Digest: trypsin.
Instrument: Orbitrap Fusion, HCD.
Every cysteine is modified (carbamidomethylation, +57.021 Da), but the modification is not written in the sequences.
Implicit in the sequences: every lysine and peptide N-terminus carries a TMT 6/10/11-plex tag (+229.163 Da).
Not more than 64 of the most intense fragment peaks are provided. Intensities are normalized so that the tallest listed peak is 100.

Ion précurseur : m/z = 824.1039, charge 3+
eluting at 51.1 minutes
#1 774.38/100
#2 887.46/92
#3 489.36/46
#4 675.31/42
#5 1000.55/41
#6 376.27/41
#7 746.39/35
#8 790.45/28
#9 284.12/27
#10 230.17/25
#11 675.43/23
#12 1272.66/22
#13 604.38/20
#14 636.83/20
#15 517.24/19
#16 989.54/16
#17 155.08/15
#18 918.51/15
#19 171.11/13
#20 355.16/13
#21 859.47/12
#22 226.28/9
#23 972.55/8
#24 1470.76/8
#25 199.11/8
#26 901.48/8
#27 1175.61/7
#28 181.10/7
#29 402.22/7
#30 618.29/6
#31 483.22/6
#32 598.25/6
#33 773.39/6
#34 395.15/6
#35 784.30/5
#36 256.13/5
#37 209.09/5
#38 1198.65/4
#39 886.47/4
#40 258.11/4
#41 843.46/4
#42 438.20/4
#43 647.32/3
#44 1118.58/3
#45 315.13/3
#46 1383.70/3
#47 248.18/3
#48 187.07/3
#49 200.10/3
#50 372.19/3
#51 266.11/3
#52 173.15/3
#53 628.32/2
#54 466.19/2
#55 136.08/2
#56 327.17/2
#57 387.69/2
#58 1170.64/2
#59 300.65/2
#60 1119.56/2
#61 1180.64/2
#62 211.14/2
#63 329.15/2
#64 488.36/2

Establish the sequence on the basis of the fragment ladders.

Since the precursor at m/z 824.1039 has charge 3+, its neutral mass is 2469.290 Da.

Reading the y ions from the C-terminus, with water plus a proton (19.018) as the start:
y1 376.27: +357.25 = K(+229.16)
y2 489.36: +113.09 = L/I
y3 604.38: +115.02 = D
y4 675.43: +71.05 = A
y5 790.45: +115.02 = D
y6 918.51: +128.06 = Q
y7 989.54: +71.03 = A
y8 1118.58: +129.04 = E
y9 1175.61: +57.03 = G
y10 1272.66: +97.05 = P
y12 1470.76: +198.10 = possibly P + T (order not shown)
The gap from the last y ion to the whole peptide (MH+) is 999.54, which corresponds to residues left unassigned

b-ion ladder, read starting at the N-terminus, from a single proton (1.007):
b2 402.22: +401.21 = possibly D + G, after taking off the terminal +229.16 (order not shown)
b3 517.24: +115.02 = D
b4 618.29: +101.05 = T
b5 675.31: +57.02 = G
b6 774.38: +99.07 = V
b7 887.46: +113.08 = L/I
b8 1000.55: +113.09 = L/I
b10 1198.65: +198.10 = possibly P + T (order not shown)

Reading, N- to C-terminus: <gap 401.21>DTGVLL<gap 198.10>PGEAQDADLK (unresolved stretches are given as masses). L = Leu or Ile.

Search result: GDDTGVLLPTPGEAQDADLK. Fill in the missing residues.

Gap 401.21 -> [TMT6plex]-GD (401.211)
Gap 198.10 -> PT (198.100)
Peptide mass: 2469.300 Da (calculated).

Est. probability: 99%
Interpreted peaks:
376.27: y1
489.36: y2
604.38: y3
675.43: y4
790.45: y5
918.51: y6
989.54: y7
1118.58: y8
1175.61: y9
1272.66: y10
636.83: y10 2+
1470.76: y12
402.22: b2
517.24: b3
618.29: b4
675.31: b5
774.38: b6
887.46: b7
1000.55: b8
1198.65: b10
901.48: y6-NH3
628.32: y10-NH3 2+
1180.64: b10-H2O
647.32: a5
746.39: a6
859.47: a7
972.55: a8
155.08: internal-PG
171.11: internal-PT-CO
181.10: internal-PT-H2O
187.07: internal-GE
199.11: internal-PT
200.10: internal-AQ
211.14: internal-LP
256.13: internal-TPG
258.11: internal-GEA
266.11: internal-PGE-H2O
284.12: internal-PGE
315.13: internal-AQD
355.16: internal-PGEA
483.22: internal-PGEAQ
598.25: internal-PGEAQD
230.17: intact tag